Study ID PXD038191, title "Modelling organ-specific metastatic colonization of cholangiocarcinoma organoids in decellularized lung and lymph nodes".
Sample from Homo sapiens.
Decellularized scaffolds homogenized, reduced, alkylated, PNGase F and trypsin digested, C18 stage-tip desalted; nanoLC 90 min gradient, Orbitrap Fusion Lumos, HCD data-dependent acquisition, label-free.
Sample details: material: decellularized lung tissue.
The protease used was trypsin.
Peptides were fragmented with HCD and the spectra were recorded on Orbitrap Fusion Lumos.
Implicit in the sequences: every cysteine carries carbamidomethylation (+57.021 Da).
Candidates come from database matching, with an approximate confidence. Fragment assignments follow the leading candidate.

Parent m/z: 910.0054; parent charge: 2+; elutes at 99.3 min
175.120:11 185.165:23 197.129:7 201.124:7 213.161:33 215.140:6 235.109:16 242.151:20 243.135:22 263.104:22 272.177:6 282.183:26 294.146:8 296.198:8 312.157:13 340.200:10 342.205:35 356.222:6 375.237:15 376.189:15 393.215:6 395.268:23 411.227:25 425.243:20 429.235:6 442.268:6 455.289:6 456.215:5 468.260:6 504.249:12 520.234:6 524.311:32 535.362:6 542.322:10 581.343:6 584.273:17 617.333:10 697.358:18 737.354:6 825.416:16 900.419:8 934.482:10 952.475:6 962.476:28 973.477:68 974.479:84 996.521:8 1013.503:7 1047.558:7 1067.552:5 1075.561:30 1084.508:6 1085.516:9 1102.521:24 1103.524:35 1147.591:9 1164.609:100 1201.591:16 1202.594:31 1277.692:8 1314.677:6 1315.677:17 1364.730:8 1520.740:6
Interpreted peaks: 340.200 y3+ +HLA | 468.260 y4+ +Q | 581.343 y5+ +I | 996.521 y9+ | 1067.552 y10+ +A | 1164.609 y11+ +P | 1277.692 y12+ +I | 1364.730 y13+ +S | 213.161 b2+ +VL | 342.205 b3+ +E | 455.289 b4+ +L | 542.322 b5+ +S | 1147.591 y11-NH3+ | 524.311 b5-H2O+ | 185.165 a2+ | 282.183 int(IPA) | 356.222 int(LEL) | 456.215 int(PASAE) | 584.273 int(PASAEQ)
ID: VLELSIPASAEQIQHLA
Confidence in the match: 99%
Modifications: none
Chemical formula: C81H135N21O26
Precursor error: +4.1 ppm
Explained intensity: 32%
Bonds covered: 10 of 16
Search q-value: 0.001
From protein: Laminin subunit beta-2 (LAMB2, P55268)